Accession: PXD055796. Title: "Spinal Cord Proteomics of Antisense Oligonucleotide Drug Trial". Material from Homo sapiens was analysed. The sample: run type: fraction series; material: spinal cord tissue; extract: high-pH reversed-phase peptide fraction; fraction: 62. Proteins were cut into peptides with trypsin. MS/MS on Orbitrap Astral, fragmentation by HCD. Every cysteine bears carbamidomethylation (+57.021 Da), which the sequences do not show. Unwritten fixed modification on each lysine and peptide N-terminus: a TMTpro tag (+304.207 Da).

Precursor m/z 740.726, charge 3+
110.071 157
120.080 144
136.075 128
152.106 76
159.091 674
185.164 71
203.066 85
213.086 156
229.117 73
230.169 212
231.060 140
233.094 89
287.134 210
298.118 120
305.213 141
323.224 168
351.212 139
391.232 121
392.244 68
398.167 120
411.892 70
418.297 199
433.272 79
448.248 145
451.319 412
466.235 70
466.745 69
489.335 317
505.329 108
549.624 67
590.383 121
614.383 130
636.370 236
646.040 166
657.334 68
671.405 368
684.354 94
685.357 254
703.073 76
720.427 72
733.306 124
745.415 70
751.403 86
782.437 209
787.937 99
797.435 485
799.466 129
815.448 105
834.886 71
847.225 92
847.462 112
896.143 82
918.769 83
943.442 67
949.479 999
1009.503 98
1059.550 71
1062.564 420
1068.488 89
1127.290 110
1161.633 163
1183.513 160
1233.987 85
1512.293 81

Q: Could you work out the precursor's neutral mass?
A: Computed: 2219.156 Da. Method: (m/z − 1.00728) × 3.

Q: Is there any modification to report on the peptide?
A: None.

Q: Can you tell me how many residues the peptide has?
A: Residue count: 14.

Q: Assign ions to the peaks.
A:
m/z 136.075: imm(Y)
m/z 305.213: cleaved tag
m/z 418.297: b1+
m/z 451.319: y1+
m/z 489.335: b2+
m/z 590.383: b3+
m/z 614.383: y2+
m/z 671.405: y3+
m/z 685.357: y9-NH3++
m/z 782.437: y4-NH3+
m/z 799.466: y4+
m/z 949.479: b6+
m/z 1059.550: y6+
m/z 1062.564: b7+
m/z 1161.633: b8+

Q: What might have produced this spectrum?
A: IATEDDLVEMQGYK (99%)

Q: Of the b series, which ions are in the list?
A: b1, b2, b3, b6, b7 and b8.

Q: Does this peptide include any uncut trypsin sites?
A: None present.

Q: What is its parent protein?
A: Mitofusin-1 (MFN1, Q8IWA4), residues 48 to 61.